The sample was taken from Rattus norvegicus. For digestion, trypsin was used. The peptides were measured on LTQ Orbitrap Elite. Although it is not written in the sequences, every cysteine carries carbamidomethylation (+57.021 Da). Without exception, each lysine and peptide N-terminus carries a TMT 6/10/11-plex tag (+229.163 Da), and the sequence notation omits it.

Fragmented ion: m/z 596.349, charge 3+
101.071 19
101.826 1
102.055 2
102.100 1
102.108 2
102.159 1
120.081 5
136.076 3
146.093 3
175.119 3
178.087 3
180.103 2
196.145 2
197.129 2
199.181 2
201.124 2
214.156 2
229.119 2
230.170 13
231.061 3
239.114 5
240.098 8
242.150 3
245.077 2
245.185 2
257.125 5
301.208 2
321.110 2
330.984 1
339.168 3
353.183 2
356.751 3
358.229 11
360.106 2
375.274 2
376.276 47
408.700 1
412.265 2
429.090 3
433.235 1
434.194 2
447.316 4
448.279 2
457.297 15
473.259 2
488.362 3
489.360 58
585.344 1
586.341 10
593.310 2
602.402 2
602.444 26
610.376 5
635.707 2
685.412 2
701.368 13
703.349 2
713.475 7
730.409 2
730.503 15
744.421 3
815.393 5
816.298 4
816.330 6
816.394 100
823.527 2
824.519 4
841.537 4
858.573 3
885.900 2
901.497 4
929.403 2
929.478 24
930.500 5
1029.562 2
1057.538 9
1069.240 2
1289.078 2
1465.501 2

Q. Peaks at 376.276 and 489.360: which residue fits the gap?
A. Gap 113.084: leucine or isoleucine (L/I), residue mass 113.084.

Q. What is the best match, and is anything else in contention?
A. QVEDDIQQLLK
ID confidence: 99%
Lower-ranked matches: n/a

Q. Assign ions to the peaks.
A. 376.276 (y1 +K), 489.360 (y2 +L), 245.185 (y2++), 602.444 (y3 +L), 730.503 (y4 +Q), 358.229 (b1 +Q), 457.297 (b2 +V), 586.341 (b3 +E), 701.368 (b4 +D), 816.394 (b5 +D), 929.478 (b6 +I), 1057.538 (b7 +Q), 713.475 (y4-NH3), 841.537 (y5-NH3), 201.124 (internal VE-CO), 214.156 (internal IQ-CO), 229.119 (internal VE), 231.061 (internal DD), 242.150 (internal IQ), 245.077 (internal ED), 257.125 (internal QQ), 360.106 (internal EDD), 101.071 (imm. Q), 102.055 (imm. E), 230.170 (intact tag)

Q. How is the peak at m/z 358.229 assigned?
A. The signal at m/z 358.229 corresponds to b1, namely the first residue (Q), charge 1+.

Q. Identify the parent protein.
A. 26S proteasome regulatory subunit 7 (Psmc2, Q63347), residues 47 to 57.

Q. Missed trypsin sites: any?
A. No, none.